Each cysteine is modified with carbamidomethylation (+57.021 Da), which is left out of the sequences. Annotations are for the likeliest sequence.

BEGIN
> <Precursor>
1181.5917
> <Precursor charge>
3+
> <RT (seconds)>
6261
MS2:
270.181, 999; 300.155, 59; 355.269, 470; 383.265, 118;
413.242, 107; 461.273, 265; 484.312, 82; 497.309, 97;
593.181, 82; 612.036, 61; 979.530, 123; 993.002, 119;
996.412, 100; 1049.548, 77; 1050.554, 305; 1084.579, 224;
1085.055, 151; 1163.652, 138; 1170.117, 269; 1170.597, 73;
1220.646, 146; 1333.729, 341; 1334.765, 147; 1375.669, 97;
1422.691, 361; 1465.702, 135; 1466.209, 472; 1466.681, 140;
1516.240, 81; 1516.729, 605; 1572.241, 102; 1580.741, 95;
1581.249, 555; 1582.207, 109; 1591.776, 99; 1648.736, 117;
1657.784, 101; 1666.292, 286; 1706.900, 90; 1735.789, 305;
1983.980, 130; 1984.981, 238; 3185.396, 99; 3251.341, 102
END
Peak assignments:
* 461.273 = y4
* 979.530 = y8
* 1050.554 = y9 +A
* 1163.652 = y10 +L
* 1333.729 = y12 +GL
* 1983.980 = y17
* 1084.579 = y19++ +AI
* 1465.702 = y26++
* 1516.240 = y27++ +T
* 1580.741 = y28++ +E
* 270.181 = b3 +VLG
* 383.265 = b4 +I
* 1572.241 = y28-NH3++
* 355.269 = a4
* 300.155 = internal GIE
* 413.242 = internal LGIE
* 1984.981 = y17 isotope
Sequence: VLGIETSCDETGIAIYDDEKGLLANQLYSQVK - 0.90
Modified residues: only the fixed ones | Molecular formula: C154H248N38O55S | Monoisotopic mass: 3541.7498 Da | Bond coverage: 11 of 31 | Protein match: tRNA N6-adenosine threonylcarbamoyltransferase (tsaD, Q8XBK3) | Protein's organism: Escherichia coli | Stretches of unproven order: V1-G3, S7-I13, A14-I15, Y16-K20, G21-L22, N25-Y28, S29-K32

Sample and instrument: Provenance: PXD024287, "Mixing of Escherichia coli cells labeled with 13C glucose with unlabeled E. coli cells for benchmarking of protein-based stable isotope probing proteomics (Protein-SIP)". The sample was sourced from Escherichia coli. Recorded for this sample: strain: K-12; material: cell pellet; medium: M9 minimal medium with glucose. Protease for the digest: trypsin. Note that the data were acquired on Q Exactive Plus with HCD fragmentation.